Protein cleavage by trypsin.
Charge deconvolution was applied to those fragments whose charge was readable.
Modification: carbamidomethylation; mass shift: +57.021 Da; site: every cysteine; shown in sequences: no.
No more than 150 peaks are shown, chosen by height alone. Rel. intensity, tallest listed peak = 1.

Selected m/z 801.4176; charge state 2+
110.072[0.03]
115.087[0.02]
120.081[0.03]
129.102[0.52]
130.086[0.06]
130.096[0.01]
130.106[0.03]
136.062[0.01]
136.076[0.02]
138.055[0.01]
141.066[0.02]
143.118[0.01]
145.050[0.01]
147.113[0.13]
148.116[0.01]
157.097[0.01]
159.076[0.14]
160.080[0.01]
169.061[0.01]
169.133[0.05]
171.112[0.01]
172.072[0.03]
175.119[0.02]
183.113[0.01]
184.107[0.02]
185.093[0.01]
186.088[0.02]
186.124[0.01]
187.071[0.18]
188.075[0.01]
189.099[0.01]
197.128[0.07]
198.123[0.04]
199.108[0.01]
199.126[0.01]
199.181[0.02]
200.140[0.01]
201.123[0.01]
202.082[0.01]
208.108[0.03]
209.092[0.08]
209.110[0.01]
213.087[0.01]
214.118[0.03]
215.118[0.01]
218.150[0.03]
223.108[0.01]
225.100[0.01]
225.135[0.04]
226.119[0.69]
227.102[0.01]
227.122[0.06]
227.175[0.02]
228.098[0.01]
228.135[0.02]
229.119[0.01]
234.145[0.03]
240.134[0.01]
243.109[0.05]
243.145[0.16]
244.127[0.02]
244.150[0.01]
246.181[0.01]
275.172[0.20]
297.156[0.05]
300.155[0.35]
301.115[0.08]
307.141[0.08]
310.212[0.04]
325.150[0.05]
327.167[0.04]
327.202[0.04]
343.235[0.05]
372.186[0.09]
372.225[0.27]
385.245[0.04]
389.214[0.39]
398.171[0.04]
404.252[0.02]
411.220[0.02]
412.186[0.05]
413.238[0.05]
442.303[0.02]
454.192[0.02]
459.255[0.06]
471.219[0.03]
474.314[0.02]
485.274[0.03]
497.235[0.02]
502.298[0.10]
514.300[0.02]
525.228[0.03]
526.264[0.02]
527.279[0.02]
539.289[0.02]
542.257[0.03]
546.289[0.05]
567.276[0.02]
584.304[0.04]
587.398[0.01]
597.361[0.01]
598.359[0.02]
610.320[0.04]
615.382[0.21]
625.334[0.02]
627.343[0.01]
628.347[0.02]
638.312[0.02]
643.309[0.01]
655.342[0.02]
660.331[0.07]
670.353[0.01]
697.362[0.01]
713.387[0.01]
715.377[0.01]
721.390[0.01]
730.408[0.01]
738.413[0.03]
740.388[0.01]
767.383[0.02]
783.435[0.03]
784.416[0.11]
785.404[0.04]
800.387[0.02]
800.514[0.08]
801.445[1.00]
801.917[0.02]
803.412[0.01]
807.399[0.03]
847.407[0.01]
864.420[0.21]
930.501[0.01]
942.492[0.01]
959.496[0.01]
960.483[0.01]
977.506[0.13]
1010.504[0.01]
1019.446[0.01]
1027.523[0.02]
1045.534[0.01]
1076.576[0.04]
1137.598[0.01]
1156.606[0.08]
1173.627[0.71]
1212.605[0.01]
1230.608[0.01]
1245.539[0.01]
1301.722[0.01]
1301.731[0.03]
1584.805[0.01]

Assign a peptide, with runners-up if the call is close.
DANKPVIGFNSSPQK
Chance of being right: 0.99

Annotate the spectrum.
- immonium F, 120.081
- y1-H2O, 129.102
- y1-NH3, 130.086
- y1-H2O 13C, 130.106
- int. IG-CO, 143.118
- y1, 147.113
- y1 13C, 148.116
- int. SP-CO, 157.097
- a2, 159.076
- a2 13C, 160.080
- b2-H2O, 169.061
- int. PV-CO, 169.133
- int. IG, 171.112
- int. SP, 185.093
- int. AN, 186.088
- b2, 187.071
- b2 13C, 188.075
- int. PV, 197.128
- int. PQ-CO, 198.123
- int. PQ-CO 13C, 199.126
- int. NS, 202.082
- int. PQ, 226.119
- int. PQ 13C, 227.122
- int. NK, 243.145
- int. NK 13C, 244.150
- y2, 275.172
- b3, 301.115
- int. PVI, 310.212
- y3, 372.225
- b8-H2O^2, 389.214
- b4-NH3, 412.186
- y4, 459.255
- int. PVIGF, 514.300
- b5, 526.264
- y5, 546.289
- b6, 625.334
- int. PVIGFN, 628.347
- y6-NH3, 643.309
- y6, 660.331
- b7-NH3, 721.390
- b7, 738.413
- y7, 807.399
- y8, 864.420
- y9-H2O, 959.496
- y9-NH3, 960.483
- y9, 977.506
- y10, 1076.576
- y11-NH3, 1156.606
- y11, 1173.627
- b12-H2O, 1212.605
- b12, 1230.608
- y12, 1301.722

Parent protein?
NAD(+) kinase (LOC118280033, A0A9R0F428, Spodoptera frugiperda), residues 151 to 165; number of other genes with the same peptide: 1.

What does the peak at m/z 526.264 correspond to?
At m/z 526.264: b5, corresponding to the first 5 residues (DANKP), charge 1+.